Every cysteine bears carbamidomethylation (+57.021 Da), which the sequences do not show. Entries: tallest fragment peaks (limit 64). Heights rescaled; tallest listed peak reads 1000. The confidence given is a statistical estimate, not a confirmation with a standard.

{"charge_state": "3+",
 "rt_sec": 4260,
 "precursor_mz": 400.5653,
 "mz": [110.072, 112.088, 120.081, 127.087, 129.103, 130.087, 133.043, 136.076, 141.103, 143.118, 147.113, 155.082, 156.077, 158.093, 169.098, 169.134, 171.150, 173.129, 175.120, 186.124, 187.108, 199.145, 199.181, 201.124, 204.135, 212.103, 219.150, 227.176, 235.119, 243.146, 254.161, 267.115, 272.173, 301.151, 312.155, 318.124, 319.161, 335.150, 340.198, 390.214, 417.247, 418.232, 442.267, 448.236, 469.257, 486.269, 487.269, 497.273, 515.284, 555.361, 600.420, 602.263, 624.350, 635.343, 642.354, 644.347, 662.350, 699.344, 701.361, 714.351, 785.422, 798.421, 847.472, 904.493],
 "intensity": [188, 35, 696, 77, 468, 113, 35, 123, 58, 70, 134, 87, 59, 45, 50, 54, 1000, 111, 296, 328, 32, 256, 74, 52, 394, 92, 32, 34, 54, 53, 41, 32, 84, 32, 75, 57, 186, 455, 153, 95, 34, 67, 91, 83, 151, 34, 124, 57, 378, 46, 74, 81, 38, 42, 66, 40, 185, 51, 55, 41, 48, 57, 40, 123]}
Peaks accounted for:
147.113: y(1)+ +K
204.135: y(2)+ +G
319.161: y(3)+ +D
418.232: y(4)+ +V
515.284: y(5)+ +P
662.350: y(6)+ +F
847.472: y(8)+ +GK
904.493: y(9)+ +G
199.145: b(2)+ +VV
129.103: y(1)-H2O+
130.087: y(1)-NH3+
186.124: y(2)-H2O+
187.108: y(2)-NH3+
301.151: y(3)-H2O+
497.273: y(5)-H2O+
644.347: y(6)-H2O+
171.150: a(2)+
127.087: internal PG-CO
155.082: internal PG
212.103: internal PGG
243.146: internal GGK
312.155: internal PVD
340.198: internal PGGK
390.214: internal GGKF
487.269: internal PGGKF
120.081: imm F
Call: VVPGGKFPVDGK
Conf.: almost certain
Runners-up: none close
PTMs: none; Molecular formula: C56H90N14O15; Calculated monoisotopic mass: 1198.6710 Da; Error: +2.5 ppm; Protein match: Copper-transporting ATPase 2 (ATP7B, P35670)

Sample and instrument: The sample was obtained from Homo sapiens. Experimental condition: strain: HEK293T; material: cells; method: Q Exactive, data-dependent MS/MS. Proteolytic enzyme: trypsin. Peptides were fragmented with HCD.